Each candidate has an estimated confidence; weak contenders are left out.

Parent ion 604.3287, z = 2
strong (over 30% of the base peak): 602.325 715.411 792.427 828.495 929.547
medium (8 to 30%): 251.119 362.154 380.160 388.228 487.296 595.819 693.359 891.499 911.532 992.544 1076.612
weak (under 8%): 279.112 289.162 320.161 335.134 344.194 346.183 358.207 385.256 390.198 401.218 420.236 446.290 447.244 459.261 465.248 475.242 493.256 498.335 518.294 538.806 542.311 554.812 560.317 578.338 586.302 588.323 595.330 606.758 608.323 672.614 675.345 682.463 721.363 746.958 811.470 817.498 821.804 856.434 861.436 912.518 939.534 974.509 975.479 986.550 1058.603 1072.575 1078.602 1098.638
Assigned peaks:
289.162	y2+ +NR
388.228	y3+ +V
487.296	y4+ +V
602.325	y5+ +D
715.411	y6+ +L
358.207	y6++
828.495	y7+ +L
929.547	y8+ +T
1076.612	y9+ +F
538.806	y9++
279.112	b2+ +MF
380.160	b3+ +T
493.256	b4+ +L
721.363	b6+ +LD
811.470	y7-NH3+
911.532	y8-H2O+
912.518	y8-NH3+
1058.603	y9-H2O+
362.154	b3-H2O+
475.242	b4-H2O+
588.323	b5-H2O+
251.119	a2+
693.359	a6+
595.330	parent-H2O++
595.819	parent-NH3++
Shortlist:
* MFTLLDVVNR (prob. 99%)
Formula: C54H90N14O15S
Theoretical neutral mass: 1206.6431 Da
Error: -0.2 ppm
Matched intensity: 75%
Bonds covered: 8 of 9
Taxon: Homo sapiens
Precursor neutral mass: 1206.643 Da

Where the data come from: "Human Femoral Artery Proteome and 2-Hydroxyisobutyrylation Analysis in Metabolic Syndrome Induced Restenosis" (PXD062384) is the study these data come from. Sample species: Homo sapiens. Proteins were digested with trypsin. Instrument used: timsTOF Pro. The software merged each recognised isotope cluster into one peak at charge 1.